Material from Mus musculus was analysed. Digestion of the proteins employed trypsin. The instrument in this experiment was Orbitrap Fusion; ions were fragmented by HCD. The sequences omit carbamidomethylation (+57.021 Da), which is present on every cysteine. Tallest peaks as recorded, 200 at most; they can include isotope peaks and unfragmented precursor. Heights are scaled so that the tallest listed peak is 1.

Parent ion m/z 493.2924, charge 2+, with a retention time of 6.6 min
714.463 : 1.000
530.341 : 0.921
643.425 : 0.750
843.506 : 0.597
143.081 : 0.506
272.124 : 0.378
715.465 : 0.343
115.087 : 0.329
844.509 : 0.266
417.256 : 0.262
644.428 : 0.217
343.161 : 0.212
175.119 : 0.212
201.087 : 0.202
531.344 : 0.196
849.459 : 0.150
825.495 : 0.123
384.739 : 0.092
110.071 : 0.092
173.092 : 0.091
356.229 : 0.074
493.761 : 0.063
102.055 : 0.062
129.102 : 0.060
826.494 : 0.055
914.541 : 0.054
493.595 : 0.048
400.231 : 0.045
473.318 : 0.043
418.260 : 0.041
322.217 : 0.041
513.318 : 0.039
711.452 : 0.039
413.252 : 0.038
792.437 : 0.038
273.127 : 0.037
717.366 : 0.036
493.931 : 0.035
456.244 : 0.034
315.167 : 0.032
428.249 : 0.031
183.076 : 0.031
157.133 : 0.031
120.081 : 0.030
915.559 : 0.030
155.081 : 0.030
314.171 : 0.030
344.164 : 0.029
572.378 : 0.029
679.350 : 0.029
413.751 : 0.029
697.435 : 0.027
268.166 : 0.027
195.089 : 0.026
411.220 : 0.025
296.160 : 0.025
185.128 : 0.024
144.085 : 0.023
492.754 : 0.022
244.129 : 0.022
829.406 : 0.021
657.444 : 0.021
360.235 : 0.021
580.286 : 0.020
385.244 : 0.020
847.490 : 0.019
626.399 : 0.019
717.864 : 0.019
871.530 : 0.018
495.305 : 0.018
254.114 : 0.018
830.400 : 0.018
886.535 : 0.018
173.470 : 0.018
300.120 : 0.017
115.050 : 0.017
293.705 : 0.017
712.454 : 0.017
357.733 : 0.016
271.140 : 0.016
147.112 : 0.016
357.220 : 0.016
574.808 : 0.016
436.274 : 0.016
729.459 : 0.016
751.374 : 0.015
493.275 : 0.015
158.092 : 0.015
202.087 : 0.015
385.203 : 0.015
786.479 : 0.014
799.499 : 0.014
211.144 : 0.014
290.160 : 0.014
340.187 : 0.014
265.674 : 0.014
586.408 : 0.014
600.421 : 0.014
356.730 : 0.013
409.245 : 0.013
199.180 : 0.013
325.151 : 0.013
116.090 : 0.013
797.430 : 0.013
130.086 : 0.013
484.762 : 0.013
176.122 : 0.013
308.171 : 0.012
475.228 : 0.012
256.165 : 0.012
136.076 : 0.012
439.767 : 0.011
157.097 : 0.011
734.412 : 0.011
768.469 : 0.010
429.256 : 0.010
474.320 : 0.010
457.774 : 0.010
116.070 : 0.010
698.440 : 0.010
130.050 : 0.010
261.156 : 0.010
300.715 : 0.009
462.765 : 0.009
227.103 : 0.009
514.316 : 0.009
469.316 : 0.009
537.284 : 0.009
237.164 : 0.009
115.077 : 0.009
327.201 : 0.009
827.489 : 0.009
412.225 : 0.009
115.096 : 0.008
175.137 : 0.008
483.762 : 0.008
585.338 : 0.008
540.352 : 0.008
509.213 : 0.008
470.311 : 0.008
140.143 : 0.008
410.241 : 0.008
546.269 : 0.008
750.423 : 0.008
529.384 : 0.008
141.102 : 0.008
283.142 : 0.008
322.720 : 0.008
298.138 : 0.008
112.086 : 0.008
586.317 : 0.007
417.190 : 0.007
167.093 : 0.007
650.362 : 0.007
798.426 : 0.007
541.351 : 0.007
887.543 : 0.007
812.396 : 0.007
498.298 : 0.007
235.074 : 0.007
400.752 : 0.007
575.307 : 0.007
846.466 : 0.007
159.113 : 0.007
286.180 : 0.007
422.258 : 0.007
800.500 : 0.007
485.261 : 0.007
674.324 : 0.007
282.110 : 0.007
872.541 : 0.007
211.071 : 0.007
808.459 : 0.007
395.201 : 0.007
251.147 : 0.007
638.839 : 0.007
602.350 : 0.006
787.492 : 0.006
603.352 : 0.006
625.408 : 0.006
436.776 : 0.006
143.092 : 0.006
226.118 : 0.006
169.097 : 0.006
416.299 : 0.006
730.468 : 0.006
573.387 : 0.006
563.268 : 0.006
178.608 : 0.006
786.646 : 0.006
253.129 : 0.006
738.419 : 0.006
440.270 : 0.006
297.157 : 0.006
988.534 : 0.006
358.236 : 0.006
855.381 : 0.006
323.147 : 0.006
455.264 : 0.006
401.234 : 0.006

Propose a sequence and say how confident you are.
AAEAILK[+114.0429]R (95%)

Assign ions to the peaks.
714.463: y5; 530.341: y3; 643.425: y4; 843.506: y6; 143.081: b2; 272.124: b3; 715.465: y5 M+1; 115.087: a2; 844.509: y6 M+1; 417.256: y2; 644.428: y4 M+1; 343.161: b4; 175.119: y1; 201.087: int AE; 531.344: y3 M+1; 825.495: y6-H2O; 173.092: int AE-CO; 356.229: int LK[+114.0429]; 102.055: imm(E); 826.494: y6-H2O M+1; 914.541: y7; 400.231: y2-NH3; 418.260: y2 M+1; 322.217: y4++; 513.318: y3-NH3; 413.252: y6-H2O++; 273.127: b3 M+1; 456.244: b5; 315.167: a4; 428.249: a5; 183.076: int AE-H2O; 157.133: int AI-CO; 314.171: int EAI; 344.164: b4 M+1; 413.751: y6-H2O++ M+1; 697.435: y5-NH3; 296.160: int EAI-H2O; 185.128: int AI; 144.085: b2 M+1; 244.129: a3; 626.399: y4-NH3; 254.114: b3-H2O; 357.733: y5++; 158.092: y1-NH3; 325.151: b4-H2O; 116.090: a2 M+1; 176.122: y1 M+1; 429.256: a5 M+1; 457.774: y7++; 698.440: y5-NH3 M+1; 514.316: y3-NH3 M+1; 469.316: int ILK[+114.0429]; 540.352: int AILK[+114.0429]; 322.720: y4++ M+1; 112.086: imm(R-NH3); 422.258: y6++; 358.236: y5++ M+1; 401.234: y2-NH3 M+1
Probable co-eluting peptide: HGLVNAGYR, 2+, precursor 493.76. Ions: 195.089: b2; 308.171: b3; 395.201: y3; 580.286: y5; 679.350: y6; 792.437: y7; 849.459: y8